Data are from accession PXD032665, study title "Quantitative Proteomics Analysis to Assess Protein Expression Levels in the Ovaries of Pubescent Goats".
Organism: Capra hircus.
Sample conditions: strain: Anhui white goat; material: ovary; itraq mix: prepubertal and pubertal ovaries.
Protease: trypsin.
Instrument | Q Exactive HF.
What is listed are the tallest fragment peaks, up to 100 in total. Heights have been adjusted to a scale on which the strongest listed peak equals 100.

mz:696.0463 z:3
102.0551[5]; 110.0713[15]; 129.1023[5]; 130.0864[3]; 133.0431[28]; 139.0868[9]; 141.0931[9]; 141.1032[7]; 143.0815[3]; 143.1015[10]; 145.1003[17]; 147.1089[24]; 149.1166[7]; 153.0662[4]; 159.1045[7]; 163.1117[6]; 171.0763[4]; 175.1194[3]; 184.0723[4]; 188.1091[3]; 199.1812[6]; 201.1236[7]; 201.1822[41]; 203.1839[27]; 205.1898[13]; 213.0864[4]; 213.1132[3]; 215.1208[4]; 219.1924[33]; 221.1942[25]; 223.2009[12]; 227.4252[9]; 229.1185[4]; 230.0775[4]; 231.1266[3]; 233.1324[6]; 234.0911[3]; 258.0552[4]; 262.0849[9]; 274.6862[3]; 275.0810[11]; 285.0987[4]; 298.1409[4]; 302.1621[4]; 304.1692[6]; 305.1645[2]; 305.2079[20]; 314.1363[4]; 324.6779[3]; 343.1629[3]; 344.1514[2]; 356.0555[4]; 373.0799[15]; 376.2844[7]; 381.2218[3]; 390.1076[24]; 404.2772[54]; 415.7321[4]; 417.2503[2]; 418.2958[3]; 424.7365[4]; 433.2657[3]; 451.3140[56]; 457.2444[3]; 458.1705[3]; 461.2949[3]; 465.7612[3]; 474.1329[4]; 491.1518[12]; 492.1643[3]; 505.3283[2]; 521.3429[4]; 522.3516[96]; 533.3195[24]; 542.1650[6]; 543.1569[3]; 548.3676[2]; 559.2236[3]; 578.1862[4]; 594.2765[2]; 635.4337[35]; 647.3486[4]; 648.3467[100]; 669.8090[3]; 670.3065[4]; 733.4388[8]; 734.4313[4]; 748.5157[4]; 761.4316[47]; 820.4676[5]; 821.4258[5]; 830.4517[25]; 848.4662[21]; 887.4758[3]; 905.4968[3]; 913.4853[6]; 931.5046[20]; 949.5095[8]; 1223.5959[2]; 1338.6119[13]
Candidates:
* [iTRAQ8plex]-VEDLSTC[Carbamidomethyl]NDLIAK[iTRAQ8plex] (confidence 0.99)
Mods: an iTRAQ 8-plex tag on the N-terminus, carbamidomethylation on C7 and an iTRAQ 8-plex tag on K13
Monoisotopic mass: 2085.1237 Da
Cleavages seen: 11 of 12
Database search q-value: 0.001
Observed mass: 2085.117 Da
Stretches of unproven order: C7-N8
Identified fragments: immonium E 102.0551, immonium C(cam) 133.0431, LS internal 201.1236, DL internal 229.1185, ND internal 230.0775, TC[Carbamidomethyl]-CO internal 234.0911, TC[Carbamidomethyl] internal 262.0849, C[Carbamidomethyl]N internal 275.0810, tag ion 305.2079, a1 376.2844, C[Carbamidomethyl]ND internal 390.1076, b1 404.2772, y1 451.3140, TC[Carbamidomethyl]ND internal 491.1518, a2 505.3283, y2 522.3516, b2 533.3195, y3 635.4337, b3 648.3467, a4 733.4388, y4 748.5157, b4 761.4316, a5 820.4676, b5-H2O 830.4517, b5 848.4662, b6-H2O 931.5046, b6 949.5095, b8 1223.5959, b9 1338.6119